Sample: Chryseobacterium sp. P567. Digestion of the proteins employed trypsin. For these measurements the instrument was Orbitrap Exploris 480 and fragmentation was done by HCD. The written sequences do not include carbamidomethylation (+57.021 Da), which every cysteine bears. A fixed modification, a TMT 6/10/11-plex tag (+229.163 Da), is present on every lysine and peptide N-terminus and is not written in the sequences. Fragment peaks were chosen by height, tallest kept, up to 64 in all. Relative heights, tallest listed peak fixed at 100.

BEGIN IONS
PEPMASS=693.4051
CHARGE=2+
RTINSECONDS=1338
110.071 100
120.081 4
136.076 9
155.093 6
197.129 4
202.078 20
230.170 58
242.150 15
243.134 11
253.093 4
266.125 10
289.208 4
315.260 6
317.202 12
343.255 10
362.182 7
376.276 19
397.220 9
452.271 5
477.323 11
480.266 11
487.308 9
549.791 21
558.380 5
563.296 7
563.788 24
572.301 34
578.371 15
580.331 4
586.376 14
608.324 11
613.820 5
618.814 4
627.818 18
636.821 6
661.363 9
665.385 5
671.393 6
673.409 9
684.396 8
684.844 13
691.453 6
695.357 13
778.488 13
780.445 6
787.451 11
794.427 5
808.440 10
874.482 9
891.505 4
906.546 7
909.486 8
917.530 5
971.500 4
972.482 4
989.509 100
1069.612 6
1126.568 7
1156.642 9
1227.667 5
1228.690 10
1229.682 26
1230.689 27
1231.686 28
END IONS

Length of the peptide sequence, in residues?
Residue count: 8.

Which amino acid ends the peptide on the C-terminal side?
K, lysine.

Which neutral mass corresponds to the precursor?
The calculation (m/z − 1.00728) × 2 returns 1384.796 Da.

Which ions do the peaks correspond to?
| m/z | ion |
|---|---|
| 376.276 | y1 |
| 477.323 | y2 |
| 578.371 | y3 |
| 691.453 | y4 |
| 778.488 | y5 |
| 906.546 | y6 |
| 1069.612 | y7 |
| 317.202 | b1 |
| 480.266 | b2 |
| 608.324 | b3 |
| 695.357 | b4 |
| 808.440 | b5 |
| 909.486 | b6 |
| 289.208 | a1 |
| 452.271 | a2 |
| 580.331 | a3 |
| 780.445 | a5 |
| 684.396 | precursor-18^2 |
| 136.076 | immonium Y |
| 230.170 | intact tag |

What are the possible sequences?
SYQSITTK, 99%